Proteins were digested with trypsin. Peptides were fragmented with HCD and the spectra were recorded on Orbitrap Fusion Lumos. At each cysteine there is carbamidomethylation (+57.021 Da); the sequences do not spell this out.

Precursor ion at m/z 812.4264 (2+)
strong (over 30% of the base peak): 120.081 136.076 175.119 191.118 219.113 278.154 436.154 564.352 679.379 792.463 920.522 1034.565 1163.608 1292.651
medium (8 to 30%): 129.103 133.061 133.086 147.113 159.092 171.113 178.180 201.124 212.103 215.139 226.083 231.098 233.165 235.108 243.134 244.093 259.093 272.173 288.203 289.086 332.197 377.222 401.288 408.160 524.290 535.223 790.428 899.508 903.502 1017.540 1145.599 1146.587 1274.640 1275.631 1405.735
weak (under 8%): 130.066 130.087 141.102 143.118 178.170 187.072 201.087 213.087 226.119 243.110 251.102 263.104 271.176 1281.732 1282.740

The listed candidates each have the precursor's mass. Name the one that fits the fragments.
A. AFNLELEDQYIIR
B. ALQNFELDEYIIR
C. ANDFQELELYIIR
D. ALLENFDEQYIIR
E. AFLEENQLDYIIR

Selected: E, AFLEENQLDYIIR.

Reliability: almost certain
Assigned peaks:
120.081,imm(F)
191.118,a2
219.113,b2
1292.651,y10
1163.608,y9
564.352,y4
1034.565,y8
136.076,imm(Y)
792.463,y6
175.119,y1
679.379,y5
920.522,y7
243.134,internal LE
1405.735,y11
1146.587,y9-NH3
288.203,y2
332.197,b3
1275.631,y10-NH3
215.139,internal LE-CO
244.093,internal EN
401.288,y3
903.502,y7-NH3
259.093,internal EE
1017.540,y8-NH3
1145.599,y9-H2O
226.083,internal EN-H2O
1274.640,y10-H2O
231.098,internal EE-CO
271.176,y2-NH3
243.110,internal NQ